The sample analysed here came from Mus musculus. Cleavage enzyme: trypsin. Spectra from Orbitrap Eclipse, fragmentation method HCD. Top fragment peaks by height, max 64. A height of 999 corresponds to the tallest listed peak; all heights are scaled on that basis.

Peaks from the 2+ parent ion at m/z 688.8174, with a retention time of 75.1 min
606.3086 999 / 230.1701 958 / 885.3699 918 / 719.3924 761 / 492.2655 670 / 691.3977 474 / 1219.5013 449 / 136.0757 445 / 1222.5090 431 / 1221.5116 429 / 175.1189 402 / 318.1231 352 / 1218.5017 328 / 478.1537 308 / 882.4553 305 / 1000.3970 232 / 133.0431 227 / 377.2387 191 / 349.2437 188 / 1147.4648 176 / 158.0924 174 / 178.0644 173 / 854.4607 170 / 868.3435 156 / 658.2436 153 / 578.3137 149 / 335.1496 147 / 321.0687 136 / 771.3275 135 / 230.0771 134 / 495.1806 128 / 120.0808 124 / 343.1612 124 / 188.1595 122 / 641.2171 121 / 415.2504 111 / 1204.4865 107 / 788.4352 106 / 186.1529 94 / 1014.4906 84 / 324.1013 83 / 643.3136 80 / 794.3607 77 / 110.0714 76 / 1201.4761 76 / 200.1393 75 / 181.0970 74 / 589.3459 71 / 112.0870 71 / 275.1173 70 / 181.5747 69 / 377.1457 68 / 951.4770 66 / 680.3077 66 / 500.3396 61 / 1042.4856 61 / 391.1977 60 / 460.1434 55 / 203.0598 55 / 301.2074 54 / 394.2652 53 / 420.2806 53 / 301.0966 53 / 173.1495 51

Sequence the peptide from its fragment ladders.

The precursor's neutral mass is 1375.620 Da, given m/z 688.8174 and charge 2+.

y series from the C-terminal end, starting value H2O + H+ (19.018):
y1 175.1189: +156.1011 = R
y2 335.1496: +160.0307 = C(+57.02)
y3 495.1806: +160.0310 = C(+57.02)
y4 658.2436: +163.0630 = Y
y5 771.3275: +113.0839 = L/I
y6 885.3699: +114.0424 = N
y7 1000.3970: +115.0271 = D
Delta (MH+ - last y): 376.23 = F with the terminal +229.16

Start at 1.007 (a proton) and follow the b series from the N-terminus:
b1 377.2387: +376.2314 = F with the terminal +229.16
b2 492.2655: +115.0268 = D
b3 606.3086: +114.0431 = N
b4 719.3924: +113.0838 = L/I
b5 882.4553: +163.0629 = Y
b6 1042.4856: +160.0303 = C(+57.02)
The whole peptide (MH+ - H2O) lies 316.13 above the last b ion, matching a mass that would fit C(+57.02) + R

The matching peptide is (+229.16)-FDNLYC(+57.02)C(+57.02)R; 1375.622 Da is its calculated mass. Caveat: nothing in these steps tells L from I.

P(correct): 99%
Fragment assignments:
175.1189	y1
335.1496	y2
495.1806	y3
658.2436	y4
771.3275	y5
885.3699	y6
1000.3970	y7
377.2387	b1
492.2655	b2
606.3086	b3
719.3924	b4
882.4553	b5
1042.4856	b6
158.0924	y1-NH3
318.1231	y2-NH3
478.1537	y3-NH3
641.2171	y4-NH3
868.3435	y6-NH3
349.2437	a1
578.3137	a3
691.3977	a4
854.4607	a5
1014.4906	a6
680.3077	precursor-NH3(2+)
230.0771	internal DN
321.0687	internal C(+57.02)C(+57.02)
324.1013	internal YC(+57.02)
343.1612	internal DNL
391.1977	internal NLY
112.0870	immonium R-NH3
120.0808	immonium F
133.0431	immonium C(cam)
136.0757	immonium Y
230.1701	intact tag